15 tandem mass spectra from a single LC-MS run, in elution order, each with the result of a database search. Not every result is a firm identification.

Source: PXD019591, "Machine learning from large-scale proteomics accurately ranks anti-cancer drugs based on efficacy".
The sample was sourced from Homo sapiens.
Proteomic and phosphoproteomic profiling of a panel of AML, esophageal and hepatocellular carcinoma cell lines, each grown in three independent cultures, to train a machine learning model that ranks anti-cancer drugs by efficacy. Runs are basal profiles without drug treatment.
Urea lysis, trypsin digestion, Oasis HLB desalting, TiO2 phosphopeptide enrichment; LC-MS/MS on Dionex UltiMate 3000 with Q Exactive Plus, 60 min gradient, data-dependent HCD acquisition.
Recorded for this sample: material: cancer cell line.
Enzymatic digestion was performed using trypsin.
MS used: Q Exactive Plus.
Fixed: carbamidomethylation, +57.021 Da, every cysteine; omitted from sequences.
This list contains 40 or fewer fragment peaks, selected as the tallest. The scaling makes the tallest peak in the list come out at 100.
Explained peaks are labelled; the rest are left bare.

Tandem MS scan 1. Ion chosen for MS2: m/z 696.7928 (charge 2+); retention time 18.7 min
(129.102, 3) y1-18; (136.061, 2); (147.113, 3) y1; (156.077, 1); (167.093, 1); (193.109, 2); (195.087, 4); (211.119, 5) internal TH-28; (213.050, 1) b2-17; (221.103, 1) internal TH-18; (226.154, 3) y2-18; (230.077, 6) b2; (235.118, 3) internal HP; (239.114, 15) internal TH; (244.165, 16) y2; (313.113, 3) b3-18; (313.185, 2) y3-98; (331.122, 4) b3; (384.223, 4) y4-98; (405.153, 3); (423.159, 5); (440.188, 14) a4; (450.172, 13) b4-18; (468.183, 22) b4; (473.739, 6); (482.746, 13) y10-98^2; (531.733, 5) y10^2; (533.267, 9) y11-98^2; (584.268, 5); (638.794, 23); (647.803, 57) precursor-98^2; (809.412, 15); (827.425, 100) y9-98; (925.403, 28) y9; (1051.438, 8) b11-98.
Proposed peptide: NDTHPTTGSAS[Phospho]PK
ID confidence: 0.95

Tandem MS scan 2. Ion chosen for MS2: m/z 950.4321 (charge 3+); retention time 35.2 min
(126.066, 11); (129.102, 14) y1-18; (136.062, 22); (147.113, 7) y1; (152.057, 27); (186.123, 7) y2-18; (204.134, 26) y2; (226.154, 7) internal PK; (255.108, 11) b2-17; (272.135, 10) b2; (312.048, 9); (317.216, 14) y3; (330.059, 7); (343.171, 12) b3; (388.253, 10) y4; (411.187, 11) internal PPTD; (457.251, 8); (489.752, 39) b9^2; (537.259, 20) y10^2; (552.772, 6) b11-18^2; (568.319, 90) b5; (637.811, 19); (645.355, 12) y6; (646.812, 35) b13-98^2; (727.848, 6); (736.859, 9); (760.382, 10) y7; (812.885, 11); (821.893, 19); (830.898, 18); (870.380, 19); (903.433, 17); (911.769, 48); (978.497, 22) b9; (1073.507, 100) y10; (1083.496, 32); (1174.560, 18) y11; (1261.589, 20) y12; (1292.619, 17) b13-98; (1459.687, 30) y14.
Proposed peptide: DRAPKPPTDGSTS[Phospho]PTSTPSEDQEALGK
ID confidence: 0.50
Could also be: DRAPKPPTDGS[Phospho]TSPTSTPSEDQEALGK, probability 0.45

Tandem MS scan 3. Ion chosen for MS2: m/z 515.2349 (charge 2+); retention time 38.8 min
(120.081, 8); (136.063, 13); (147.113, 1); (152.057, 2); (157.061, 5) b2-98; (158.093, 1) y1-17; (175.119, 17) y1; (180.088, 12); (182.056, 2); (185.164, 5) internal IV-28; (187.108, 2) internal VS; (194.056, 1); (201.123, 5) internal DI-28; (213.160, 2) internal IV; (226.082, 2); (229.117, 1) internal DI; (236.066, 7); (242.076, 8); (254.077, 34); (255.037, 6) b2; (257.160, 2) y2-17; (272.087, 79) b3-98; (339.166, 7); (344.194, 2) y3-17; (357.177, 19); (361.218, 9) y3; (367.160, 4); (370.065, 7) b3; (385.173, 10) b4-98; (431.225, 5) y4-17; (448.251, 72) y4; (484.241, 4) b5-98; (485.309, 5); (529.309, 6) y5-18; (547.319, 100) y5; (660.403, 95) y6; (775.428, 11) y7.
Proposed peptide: SS[Phospho]DIVSSVR
ID confidence: 0.80
Could also be: S[Phospho]SDIVSSVR, probability 0.20

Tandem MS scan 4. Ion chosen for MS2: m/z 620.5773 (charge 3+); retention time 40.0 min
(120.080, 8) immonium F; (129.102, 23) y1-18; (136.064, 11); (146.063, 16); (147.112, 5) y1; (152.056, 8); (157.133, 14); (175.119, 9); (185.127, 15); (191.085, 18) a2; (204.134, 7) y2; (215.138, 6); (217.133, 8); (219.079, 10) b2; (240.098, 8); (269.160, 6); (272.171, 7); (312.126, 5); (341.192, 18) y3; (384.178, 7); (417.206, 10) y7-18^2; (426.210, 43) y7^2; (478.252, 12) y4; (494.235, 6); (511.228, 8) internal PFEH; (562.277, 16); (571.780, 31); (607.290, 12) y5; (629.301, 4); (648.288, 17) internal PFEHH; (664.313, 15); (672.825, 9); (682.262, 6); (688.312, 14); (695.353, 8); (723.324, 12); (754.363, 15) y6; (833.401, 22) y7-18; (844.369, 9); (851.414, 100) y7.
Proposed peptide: MSTS[Phospho]QNS[Phospho]IPFEHHGK
ID confidence: 0.45
Could also be: MST[Phospho]SQNS[Phospho]IPFEHHGK, probability 0.25; MST[Phospho]S[Phospho]QNSIPFEHHGK, probability 0.20

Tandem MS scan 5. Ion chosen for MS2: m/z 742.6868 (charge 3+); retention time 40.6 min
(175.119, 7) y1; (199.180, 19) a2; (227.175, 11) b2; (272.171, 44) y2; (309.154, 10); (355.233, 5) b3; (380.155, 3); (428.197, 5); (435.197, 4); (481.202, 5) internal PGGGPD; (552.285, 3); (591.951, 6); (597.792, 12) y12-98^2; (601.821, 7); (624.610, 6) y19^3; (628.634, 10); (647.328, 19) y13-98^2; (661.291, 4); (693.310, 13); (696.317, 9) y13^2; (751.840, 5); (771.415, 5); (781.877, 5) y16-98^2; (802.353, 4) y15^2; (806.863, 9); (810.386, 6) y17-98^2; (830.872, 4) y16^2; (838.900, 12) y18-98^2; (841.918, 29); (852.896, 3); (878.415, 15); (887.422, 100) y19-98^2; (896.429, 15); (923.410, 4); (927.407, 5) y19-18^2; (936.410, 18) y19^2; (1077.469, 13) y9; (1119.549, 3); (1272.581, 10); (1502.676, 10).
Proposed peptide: LLQPGGGPDVGTGAPRPGCS[Phospho]PR
ID confidence: 0.95

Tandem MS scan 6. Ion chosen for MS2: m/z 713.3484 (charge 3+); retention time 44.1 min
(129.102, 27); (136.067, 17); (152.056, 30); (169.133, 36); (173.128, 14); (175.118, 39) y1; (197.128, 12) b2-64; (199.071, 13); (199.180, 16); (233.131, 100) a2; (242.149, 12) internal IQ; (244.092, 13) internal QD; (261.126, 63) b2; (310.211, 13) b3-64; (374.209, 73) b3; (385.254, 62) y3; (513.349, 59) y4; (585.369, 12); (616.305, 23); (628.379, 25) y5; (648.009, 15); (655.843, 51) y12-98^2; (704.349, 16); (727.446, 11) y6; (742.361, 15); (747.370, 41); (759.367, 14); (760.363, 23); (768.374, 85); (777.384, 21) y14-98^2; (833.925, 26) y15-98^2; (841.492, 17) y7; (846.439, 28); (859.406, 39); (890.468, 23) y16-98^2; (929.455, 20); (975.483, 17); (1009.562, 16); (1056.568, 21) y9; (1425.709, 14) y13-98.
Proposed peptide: M[Oxidation]ILIQDGS[Phospho]QNTNVDKPLR
ID confidence: 0.95

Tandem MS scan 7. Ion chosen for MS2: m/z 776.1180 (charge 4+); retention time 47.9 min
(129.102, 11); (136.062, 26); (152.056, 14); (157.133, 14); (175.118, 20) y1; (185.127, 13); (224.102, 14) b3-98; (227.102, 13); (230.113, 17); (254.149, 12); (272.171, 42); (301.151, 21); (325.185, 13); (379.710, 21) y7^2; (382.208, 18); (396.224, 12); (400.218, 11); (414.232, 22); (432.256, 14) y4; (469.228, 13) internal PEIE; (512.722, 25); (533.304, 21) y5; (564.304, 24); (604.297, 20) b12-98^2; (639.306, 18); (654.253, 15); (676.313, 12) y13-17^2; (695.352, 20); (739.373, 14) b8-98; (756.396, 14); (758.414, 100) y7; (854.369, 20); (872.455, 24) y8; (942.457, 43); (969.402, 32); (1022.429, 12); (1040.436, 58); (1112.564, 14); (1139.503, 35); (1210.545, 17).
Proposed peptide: S[Phospho]PGSNSKVPEIEVTVEGPNNNNPQTSAVR
ID confidence: 0.70
Could also be: SPGSNS[Phospho]KVPEIEVTVEGPNNNNPQTSAVR, probability 0.10; SPGS[Phospho]NSKVPEIEVTVEGPNNNNPQTSAVR, probability 0.10

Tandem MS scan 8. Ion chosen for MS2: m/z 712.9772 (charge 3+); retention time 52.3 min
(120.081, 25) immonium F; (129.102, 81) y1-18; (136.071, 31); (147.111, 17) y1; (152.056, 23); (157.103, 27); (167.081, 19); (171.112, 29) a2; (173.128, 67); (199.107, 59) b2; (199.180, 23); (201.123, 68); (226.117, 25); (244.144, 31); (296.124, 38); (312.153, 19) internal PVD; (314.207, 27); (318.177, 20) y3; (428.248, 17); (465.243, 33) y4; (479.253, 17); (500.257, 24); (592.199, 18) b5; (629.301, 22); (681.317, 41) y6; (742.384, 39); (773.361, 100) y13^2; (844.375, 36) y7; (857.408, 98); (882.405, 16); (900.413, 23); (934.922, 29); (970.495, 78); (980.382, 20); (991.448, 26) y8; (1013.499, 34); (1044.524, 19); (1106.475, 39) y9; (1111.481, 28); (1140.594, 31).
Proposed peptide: TPS[Phospho]PEPVDKDFYSEFGNK
ID confidence: 0.95

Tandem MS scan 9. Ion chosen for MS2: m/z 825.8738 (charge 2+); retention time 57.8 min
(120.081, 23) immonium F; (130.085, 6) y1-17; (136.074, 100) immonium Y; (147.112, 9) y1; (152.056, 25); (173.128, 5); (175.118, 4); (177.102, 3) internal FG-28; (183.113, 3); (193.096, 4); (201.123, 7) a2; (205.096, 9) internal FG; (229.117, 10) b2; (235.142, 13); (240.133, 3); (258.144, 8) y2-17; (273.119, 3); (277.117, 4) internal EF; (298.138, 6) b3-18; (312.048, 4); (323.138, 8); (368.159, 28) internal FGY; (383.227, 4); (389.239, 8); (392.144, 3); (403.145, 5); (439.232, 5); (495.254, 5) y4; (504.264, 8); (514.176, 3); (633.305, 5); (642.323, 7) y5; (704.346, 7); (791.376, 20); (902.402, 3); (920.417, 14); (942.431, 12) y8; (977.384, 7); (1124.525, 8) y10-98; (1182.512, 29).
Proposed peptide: IDSLS[Phospho]LNGEFGYQK
ID confidence: 0.70
Could also be: IDS[Phospho]LSLNGEFGYQK, probability 0.15

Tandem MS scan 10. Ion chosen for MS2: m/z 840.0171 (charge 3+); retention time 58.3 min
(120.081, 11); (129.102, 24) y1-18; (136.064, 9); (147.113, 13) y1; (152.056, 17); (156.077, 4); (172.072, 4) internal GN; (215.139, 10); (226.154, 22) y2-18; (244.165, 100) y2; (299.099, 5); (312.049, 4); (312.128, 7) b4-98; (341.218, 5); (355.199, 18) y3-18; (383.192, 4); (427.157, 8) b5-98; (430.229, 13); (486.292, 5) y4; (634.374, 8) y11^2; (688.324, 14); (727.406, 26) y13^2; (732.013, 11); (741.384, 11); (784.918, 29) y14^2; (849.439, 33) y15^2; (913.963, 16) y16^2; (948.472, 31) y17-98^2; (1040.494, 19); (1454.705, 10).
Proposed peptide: AGNS[Phospho]DS[Phospho]EEDDANGRVELILEPK
ID confidence: 0.90

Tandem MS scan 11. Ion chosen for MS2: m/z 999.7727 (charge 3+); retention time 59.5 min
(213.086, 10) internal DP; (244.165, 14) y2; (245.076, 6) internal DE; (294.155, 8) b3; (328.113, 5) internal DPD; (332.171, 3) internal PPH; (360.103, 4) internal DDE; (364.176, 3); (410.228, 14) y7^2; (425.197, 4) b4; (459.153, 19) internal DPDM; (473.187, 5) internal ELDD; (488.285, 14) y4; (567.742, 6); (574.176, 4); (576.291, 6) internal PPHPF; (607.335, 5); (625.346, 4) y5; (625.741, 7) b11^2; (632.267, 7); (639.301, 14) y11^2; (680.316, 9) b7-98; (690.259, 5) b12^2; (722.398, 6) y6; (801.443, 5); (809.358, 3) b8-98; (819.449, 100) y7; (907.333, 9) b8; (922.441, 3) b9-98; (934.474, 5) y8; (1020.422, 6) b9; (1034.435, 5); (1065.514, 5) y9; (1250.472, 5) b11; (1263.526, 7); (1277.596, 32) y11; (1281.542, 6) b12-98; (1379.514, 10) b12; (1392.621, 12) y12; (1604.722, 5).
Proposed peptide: VGHMS[Phospho]SVELDDELLDPDMDPPHPFPK
ID confidence: 0.55
Could also be: VGHMSS[Phospho]VELDDELLDPDMDPPHPFPK, probability 0.45

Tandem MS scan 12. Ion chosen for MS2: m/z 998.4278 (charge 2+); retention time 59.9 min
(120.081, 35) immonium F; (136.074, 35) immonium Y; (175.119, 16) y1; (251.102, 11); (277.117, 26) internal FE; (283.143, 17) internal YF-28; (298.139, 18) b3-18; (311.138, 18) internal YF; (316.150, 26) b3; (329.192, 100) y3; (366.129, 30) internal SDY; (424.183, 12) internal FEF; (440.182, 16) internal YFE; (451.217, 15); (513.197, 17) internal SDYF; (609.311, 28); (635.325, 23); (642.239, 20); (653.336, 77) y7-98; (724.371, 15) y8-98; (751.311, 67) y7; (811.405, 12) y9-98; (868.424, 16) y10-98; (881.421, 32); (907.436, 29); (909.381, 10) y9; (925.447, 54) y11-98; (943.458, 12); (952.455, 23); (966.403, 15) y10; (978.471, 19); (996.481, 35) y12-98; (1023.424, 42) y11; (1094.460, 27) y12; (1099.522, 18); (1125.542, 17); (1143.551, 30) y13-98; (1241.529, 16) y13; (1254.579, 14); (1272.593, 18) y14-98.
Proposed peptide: ISDYFEFAGGSAPGTS[Phospho]PGR
ID confidence: 0.90
Could also be: ISDYFEFAGGSAPGT[Phospho]SPGR, probability 0.05

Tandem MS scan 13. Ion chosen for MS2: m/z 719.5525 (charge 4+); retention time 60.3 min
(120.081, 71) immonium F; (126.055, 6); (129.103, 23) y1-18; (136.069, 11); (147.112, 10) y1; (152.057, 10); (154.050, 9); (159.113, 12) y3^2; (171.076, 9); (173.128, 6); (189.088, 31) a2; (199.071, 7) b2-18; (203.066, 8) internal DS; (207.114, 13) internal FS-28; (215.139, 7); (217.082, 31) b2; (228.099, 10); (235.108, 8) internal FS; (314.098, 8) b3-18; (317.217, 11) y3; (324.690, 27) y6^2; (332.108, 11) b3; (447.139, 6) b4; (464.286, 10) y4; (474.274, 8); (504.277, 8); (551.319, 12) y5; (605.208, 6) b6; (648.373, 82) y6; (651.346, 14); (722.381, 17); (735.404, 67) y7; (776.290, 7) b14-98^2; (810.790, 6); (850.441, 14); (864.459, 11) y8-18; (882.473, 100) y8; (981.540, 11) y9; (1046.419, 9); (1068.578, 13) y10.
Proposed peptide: SEDDSAKFDS[Phospho]NEEDSASVFSPSFGLK
ID confidence: 0.75
Could also be: SEDDSAKFDSNEEDS[Phospho]ASVFSPSFGLK, probability 0.10; SEDDS[Phospho]AKFDSNEEDSASVFSPSFGLK, probability 0.10

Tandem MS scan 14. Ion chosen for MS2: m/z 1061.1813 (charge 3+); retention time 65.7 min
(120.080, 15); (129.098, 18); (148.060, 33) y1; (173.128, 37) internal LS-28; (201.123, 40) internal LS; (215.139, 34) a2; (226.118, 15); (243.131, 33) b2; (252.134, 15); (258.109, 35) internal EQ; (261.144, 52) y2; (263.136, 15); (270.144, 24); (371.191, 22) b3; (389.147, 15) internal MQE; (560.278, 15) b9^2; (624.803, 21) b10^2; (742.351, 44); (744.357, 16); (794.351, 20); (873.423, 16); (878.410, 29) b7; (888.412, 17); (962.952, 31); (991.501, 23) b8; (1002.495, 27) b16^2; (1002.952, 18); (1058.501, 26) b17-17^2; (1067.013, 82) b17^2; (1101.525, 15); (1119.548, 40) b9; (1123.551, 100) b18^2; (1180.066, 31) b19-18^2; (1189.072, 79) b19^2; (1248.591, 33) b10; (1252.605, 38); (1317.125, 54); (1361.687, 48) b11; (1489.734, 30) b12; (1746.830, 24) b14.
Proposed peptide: LEQNQQHLQELQQEKEELMQELSSLE
ID confidence: 0.99

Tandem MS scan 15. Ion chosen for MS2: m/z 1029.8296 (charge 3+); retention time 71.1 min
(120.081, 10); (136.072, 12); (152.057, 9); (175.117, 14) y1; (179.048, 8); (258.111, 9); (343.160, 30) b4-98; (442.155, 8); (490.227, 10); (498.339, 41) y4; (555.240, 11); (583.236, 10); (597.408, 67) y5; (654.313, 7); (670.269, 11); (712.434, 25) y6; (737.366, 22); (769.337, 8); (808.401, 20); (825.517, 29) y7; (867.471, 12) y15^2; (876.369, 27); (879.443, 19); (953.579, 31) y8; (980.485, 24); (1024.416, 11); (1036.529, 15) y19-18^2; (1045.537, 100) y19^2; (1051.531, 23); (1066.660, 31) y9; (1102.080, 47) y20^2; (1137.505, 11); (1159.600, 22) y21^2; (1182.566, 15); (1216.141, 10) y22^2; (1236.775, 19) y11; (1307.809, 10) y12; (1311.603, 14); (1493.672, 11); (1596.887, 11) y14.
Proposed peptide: VSS[Phospho]SSELDLPSGDHCEAGLLQLDVPLLR
ID confidence: 0.30
Could also be: VSSS[Phospho]SELDLPSGDHCEAGLLQLDVPLLR, probability 0.30; VS[Phospho]SSSELDLPSGDHCEAGLLQLDVPLLR, probability 0.30; VSSSS[Phospho]ELDLPSGDHCEAGLLQLDVPLLR, probability 0.10